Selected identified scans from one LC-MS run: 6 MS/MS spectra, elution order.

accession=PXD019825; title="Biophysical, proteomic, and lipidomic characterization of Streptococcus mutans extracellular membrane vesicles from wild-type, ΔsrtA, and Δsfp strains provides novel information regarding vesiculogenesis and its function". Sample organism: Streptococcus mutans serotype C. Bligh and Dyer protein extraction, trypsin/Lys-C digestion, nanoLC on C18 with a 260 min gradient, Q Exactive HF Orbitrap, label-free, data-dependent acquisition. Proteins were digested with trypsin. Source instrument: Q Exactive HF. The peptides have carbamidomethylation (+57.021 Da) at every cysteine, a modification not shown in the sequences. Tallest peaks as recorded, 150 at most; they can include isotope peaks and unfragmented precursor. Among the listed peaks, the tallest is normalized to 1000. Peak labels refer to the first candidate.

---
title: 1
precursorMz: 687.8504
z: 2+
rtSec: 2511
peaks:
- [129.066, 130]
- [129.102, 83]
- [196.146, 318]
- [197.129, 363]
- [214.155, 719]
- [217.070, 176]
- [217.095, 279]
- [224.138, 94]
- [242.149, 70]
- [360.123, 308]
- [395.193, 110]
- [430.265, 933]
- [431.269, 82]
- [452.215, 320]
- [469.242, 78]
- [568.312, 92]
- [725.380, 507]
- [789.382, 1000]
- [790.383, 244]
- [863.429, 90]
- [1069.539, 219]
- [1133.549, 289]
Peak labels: 789.382 y7; 430.265 y4; 214.155 a2; 725.380 y7-CH4SO; 197.129 internal-VP; 360.123 internal-PM[Oxidation]D; 1133.549 y11; 790.383 y7+i; 395.193 y7^2; 224.138 b2-H2O; 568.312 b6-H2O; 129.102 y1-H2O; 431.269 y4+i; 469.242 b5-H2O; 242.149 b2
Suggested sequence: QISTGVPM[Oxidation]DPSVK [0.90]
Share of listed intensity explained: 76%; Bond coverage: 3 of 12

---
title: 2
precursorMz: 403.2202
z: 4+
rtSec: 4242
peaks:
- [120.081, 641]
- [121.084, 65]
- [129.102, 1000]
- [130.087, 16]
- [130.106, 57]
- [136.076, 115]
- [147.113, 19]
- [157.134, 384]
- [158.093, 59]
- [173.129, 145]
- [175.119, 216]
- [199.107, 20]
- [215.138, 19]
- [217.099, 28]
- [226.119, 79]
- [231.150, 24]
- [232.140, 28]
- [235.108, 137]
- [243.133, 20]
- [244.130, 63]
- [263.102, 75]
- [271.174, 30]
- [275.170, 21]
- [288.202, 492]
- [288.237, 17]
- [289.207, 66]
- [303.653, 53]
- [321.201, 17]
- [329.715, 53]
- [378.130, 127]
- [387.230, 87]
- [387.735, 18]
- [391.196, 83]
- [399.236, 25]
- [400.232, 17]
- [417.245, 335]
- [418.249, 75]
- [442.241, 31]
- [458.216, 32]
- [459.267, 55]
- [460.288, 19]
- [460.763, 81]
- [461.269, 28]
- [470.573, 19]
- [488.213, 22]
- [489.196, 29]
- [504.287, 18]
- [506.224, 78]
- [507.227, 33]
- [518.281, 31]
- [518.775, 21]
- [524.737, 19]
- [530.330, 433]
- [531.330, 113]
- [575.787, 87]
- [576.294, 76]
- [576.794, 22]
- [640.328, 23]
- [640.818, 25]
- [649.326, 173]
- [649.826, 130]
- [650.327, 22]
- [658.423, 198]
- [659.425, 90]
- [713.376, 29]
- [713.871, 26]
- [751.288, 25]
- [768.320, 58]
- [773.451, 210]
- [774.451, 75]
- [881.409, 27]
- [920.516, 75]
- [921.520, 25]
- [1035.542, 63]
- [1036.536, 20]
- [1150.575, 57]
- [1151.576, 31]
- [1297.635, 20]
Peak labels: 120.081 Imm-F; 288.202 y2; 530.330 y4; 157.134 a2; 417.245 y3; 175.119 y1; 773.451 y6; 658.423 y5; 649.326 y10^2; 235.108 internal-FD-CO; 649.826 y10^2+i; 378.130 internal-FDD; 531.330 y4+i; 659.425 y5+i; 387.230 y6^2; 575.787 y9^2; 391.196 internal-KFD; 460.763 y7^2; 506.224 internal-KFDD; 576.294 y9^2+i; 418.249 y3+i; 774.451 y6+i; 920.516 y7; 263.102 internal-FD; 289.207 y2+i; 121.084 Imm-F+i; 1035.542 y8; 244.130 internal-DK; 158.093 y1-NH3; 1150.575 y9; 329.715 y5^2; 507.227 internal-KFDD+i; 1151.576 y9+i; 518.281 y8^2; 271.174 y2-NH3; 713.376 y11^2; 461.269 y7^2+i; 921.520 y7+i; 640.818 y10-NH3^2; 399.236 y3-H2O; 640.328 y10-H2O^2; 650.327 y10^2+2i; 576.794 y9^2+2i; 243.133 internal-LE; 1036.536 y8+i; 1297.635 y10; 460.288 b4; 215.138 internal-LE-CO; 387.735 y6^2+i; 321.201 y5-NH3^2
Suggested sequence: AIKFDDFDKLEIR [0.99]
Share of listed intensity explained: 73%; Bond coverage: 11 of 12; Protein match: Methionine--tRNA ligase (metG, A0AAX1K2M5)

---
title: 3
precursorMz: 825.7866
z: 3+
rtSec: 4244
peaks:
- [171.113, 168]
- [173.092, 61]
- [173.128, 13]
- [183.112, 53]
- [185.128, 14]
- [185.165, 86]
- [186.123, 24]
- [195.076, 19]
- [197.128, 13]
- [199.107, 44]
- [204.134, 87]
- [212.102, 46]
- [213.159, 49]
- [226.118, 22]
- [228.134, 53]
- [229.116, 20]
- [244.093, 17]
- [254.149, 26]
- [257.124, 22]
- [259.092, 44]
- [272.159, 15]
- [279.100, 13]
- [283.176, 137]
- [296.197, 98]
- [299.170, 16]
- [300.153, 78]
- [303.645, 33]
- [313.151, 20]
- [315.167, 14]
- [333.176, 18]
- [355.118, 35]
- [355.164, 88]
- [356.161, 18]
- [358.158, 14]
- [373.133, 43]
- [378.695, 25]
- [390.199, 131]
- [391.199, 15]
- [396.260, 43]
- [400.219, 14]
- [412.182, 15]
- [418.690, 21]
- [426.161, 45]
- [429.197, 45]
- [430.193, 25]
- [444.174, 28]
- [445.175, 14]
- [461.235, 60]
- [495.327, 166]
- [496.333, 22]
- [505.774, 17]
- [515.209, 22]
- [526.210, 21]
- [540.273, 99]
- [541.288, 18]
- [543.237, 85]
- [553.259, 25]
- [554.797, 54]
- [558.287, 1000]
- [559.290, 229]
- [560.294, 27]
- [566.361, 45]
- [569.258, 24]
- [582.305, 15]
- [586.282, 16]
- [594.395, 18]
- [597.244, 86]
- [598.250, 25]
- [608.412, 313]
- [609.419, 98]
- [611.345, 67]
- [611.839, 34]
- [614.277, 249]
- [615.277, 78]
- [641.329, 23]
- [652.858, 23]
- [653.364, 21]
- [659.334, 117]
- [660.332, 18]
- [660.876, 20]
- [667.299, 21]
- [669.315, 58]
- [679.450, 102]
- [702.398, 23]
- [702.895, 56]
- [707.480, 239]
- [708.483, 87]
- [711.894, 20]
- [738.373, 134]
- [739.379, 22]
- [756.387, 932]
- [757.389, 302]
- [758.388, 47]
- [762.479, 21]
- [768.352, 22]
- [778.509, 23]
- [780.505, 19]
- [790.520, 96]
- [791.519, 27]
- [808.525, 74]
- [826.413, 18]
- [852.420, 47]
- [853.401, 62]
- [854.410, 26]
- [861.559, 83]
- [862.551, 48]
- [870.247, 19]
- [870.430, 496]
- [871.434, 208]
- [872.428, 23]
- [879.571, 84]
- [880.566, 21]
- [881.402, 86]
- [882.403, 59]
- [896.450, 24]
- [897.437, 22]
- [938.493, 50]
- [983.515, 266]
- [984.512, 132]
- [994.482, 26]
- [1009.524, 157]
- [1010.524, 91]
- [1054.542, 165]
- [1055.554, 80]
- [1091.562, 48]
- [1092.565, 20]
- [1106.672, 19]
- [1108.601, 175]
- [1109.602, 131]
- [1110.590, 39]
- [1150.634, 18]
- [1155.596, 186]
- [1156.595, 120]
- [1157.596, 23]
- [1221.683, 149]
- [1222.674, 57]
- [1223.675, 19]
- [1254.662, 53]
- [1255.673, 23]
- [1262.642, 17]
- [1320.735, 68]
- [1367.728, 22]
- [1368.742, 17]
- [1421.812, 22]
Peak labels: 558.287 y6; 756.387 y8; 870.430 y9; 608.412 internal-PGKLVL; 757.389 y8+i; 983.515 y10; 614.277 b6; 559.290 y6+i; 871.434 y9+i; 1155.596 y12; 1108.601 b11; 171.113 b2; 495.327 internal-PGKLV; 1054.542 y11; 1009.524 b10; 1221.683 b12; 283.176 internal-PGK; 738.373 y8-H2O; 984.512 y10+i; 1109.602 b11+i; 390.199 y4; 1156.595 y12+i; 659.334 y7; 540.273 y6-H2O; 609.419 internal-PGKLVL+i; 1010.524 b10+i; 204.134 y2; 597.244 b6-NH3; 185.165 internal-LV-CO; 543.237 b5; 1055.554 y11+i; 300.153 b3; 615.277 b6+i; 1320.735 b13; 611.345 b12^2; 853.401 y9-NH3; 173.092 internal-TA; 461.235 y5; 702.895 b14-NH3^2; 554.797 b11^2; 228.134 internal-IN; 1254.662 y13; 213.159 internal-LV; 1091.562 b11-NH3; 852.420 y9-H2O; 758.388 y8+2i; 212.102 internal-NP; 429.197 b4; 259.092 internal-EE; 199.107 internal-PT; 373.133 internal-EEN; 396.260 internal-PGKL; 444.174 internal-EENA; 560.294 y6+2i; 854.410 y9-NH3+i; 553.259 internal-PTPAGE; 378.695 y8^2; 598.250 b6-NH3+i; 896.450 b9; 186.123 y2-H2O; 702.398 b14-H2O^2; 641.329 y7-H2O; 1255.673 y13+i; 1157.596 y12+2i; 496.333 internal-PGKLV+i; 768.352 b8; 1421.812 b14; 739.379 y8-H2O+i; 226.118 internal-APG; 526.210 b5-NH3; 229.116 internal-VE; 313.151 internal-NPT; 660.876 b13^2; 1092.565 b11-NH3+i; 333.176 y3; 660.332 y7+i; 244.093 internal-EN; 586.282 a6; 299.170 internal-AIN; 412.182 internal-ENAP; 272.159 a3; 391.199 y4+i; 358.158 internal-VEE; 315.167 y3-H2O; 400.219 internal-TAIN; 185.128 internal-AI; 445.175 internal-EENA+i
Suggested sequence: AVEENAPGKLVLVTAINPTPAGEGK [0.99]
Share of listed intensity explained: 79%; Bond coverage: 21 of 24; Protein match: Formate--tetrahydrofolate ligase (fhs, Q59925)

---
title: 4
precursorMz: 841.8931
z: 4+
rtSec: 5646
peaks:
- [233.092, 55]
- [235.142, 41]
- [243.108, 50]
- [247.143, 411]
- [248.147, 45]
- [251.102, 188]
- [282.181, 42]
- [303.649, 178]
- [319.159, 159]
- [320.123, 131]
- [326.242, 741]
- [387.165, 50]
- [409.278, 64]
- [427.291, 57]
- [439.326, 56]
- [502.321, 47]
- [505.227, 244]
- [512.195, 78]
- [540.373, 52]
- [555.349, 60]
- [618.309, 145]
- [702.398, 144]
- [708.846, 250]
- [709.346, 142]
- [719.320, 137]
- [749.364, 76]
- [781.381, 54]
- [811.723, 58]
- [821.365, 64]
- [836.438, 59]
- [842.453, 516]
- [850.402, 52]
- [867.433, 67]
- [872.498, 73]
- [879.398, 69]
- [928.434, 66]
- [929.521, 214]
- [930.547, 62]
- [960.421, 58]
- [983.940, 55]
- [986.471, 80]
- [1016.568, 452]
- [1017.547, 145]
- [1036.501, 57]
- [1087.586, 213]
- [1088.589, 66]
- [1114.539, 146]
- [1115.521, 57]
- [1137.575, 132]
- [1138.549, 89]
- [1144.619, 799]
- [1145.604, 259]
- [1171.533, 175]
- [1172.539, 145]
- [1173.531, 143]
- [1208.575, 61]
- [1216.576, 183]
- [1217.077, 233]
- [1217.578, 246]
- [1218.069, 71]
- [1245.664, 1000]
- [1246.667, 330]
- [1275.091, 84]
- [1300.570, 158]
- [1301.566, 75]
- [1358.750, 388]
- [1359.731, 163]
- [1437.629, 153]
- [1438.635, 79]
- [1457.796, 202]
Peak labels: 247.143 b2; 1217.578 y20^2+2i; 505.227 y5; 1217.077 y20^2+i; 1216.576 y20^2; 1171.533 y10; 319.159 y3; 1300.570 y11; 1437.629 y12; 618.309 y6; 1172.539 y10+i; 719.320 y12^2; 1438.635 y12+i; 1301.566 y11+i; 1218.069 y20^2+3i; 928.434 y8; 248.147 b2+i
Suggested sequence: FVYSSYADPLHYENIKHEGWFYLGEDGK [0.90]
Share of listed intensity explained: 24%; Bond coverage: 9 of 27
Likely also present: IIVITGASGGLAEEIIK, 2+, precursor 842.50. Ions: 326.242 b3; 439.326 b4; 502.321 y4; 540.373 b5; 702.398 y6; 872.498 y8; 929.521 y9; 1087.586 y11; 1144.619 y12; 1245.664 y13; 1358.750 y14

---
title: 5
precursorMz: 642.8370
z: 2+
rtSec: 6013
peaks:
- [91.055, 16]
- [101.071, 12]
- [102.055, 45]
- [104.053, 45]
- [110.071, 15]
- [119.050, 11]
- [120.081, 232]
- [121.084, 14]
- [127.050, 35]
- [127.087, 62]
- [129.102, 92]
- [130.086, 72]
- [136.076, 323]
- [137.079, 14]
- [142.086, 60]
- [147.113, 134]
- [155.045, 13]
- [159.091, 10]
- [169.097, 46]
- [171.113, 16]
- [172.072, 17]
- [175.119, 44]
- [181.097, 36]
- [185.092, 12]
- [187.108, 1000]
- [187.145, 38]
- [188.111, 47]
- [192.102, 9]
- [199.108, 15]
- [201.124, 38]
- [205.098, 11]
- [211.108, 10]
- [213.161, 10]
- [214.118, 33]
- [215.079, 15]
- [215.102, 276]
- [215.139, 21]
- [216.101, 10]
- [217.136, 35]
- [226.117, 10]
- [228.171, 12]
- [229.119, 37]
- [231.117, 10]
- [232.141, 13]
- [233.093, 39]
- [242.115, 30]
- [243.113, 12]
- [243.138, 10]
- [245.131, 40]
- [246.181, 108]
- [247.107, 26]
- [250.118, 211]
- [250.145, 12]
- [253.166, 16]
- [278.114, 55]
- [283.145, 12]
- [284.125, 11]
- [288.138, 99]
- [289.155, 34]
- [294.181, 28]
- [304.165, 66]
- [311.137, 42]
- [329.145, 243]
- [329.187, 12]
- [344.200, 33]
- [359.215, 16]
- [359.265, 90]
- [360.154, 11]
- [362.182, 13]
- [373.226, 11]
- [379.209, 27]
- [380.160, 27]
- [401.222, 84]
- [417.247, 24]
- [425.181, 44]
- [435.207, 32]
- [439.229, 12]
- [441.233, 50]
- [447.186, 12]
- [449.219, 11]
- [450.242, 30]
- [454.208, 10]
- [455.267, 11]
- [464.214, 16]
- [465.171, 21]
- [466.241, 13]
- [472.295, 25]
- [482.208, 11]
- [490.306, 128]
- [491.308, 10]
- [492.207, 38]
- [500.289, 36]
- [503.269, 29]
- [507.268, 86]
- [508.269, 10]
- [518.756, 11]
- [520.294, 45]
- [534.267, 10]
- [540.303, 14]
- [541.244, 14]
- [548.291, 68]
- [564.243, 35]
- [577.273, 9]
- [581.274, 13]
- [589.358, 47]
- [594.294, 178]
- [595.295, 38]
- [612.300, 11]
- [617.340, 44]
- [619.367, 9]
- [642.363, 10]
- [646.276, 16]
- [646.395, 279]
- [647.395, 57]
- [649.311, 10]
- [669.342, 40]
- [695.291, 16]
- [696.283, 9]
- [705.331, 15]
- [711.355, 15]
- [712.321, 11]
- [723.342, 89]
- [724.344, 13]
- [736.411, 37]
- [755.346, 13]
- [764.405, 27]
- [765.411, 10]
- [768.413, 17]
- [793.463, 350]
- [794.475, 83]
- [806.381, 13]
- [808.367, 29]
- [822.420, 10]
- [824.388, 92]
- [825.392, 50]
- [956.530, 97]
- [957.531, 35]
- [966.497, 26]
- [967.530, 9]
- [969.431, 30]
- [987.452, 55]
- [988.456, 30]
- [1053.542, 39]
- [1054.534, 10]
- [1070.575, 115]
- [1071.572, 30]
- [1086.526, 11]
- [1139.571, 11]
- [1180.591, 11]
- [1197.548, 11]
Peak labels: 187.108 a2; 793.463 y7; 136.076 Imm-Y; 646.395 y6; 215.102 b2; 329.145 b3; 120.081 Imm-F; 250.118 internal-NY-CO; 147.113 y1; 490.306 y4; 1070.575 y9; 246.181 y2; 288.138 internal-GVM; 956.530 y8; 129.102 y1-H2O; 359.265 y3; 401.222 internal-GVML; 130.086 y1-NH3; 304.165 internal-FGV; 647.395 y6+i; 278.114 internal-NY; 188.111 a2+i; 104.053 Imm-M; 425.181 internal-NYF; 311.137 b3-H2O; 245.131 internal-ML; 1053.542 y9-NH3; 492.207 b4; 957.531 y8+i; 217.136 internal-ML-CO; 214.118 internal-VN; 344.200 internal-VML; 435.207 internal-FGVM; 1071.572 y9+i; 472.295 y4-H2O; 464.214 a4; 121.084 Imm-F+i; 137.079 Imm-Y+i; 228.171 y2-H2O; 205.098 internal-FG; 491.308 y4+i; 213.161 internal-LV; 231.117 internal-VM
Suggested sequence: DVNYFGVMLVK [0.99]
Share of listed intensity explained: 63%; Bond coverage: 8 of 10; Protein match: Phosphate acetyltransferase (pta, A0AAX1K515)
Likely also present: GNPTLEVEVYTESGAFGR, 3+, precursor 642.64. Ions: 172.072 b2; 175.119 y1; 232.141 y2; 379.209 y3; 450.242 y4; 507.268 y5; 612.300 b6; 723.342 y7; 824.388 y8; 987.452 y9; 1086.526 y10

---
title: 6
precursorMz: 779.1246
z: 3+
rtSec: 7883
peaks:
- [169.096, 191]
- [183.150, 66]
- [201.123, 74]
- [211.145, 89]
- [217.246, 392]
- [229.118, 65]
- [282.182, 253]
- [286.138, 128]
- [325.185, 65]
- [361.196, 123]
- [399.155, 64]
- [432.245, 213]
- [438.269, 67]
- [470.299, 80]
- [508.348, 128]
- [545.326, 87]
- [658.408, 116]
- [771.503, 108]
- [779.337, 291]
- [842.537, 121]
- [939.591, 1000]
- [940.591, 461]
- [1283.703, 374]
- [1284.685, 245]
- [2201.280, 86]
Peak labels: 939.591 b8; 940.591 b8+i; 1283.703 b11; 282.182 internal-IPA; 432.245 y4; 169.096 internal-PA; 508.348 internal-PALIL; 286.138 internal-VGE; 842.537 y8; 658.408 y6; 771.503 y7; 211.145 internal-LP; 545.326 y5; 470.299 b8^2; 201.123 internal-ID-CO; 438.269 internal-LPLN; 183.150 internal-LP-CO; 325.185 internal-PLN; 229.118 internal-ID
Suggested sequence: KLPLNLFIDNDIPALILVGEK [0.90]
Share of listed intensity explained: 75%; Bond coverage: 7 of 20; Protein match: Alpha/beta superfamily hydrolase (SMU_1337c, Q8DTK0)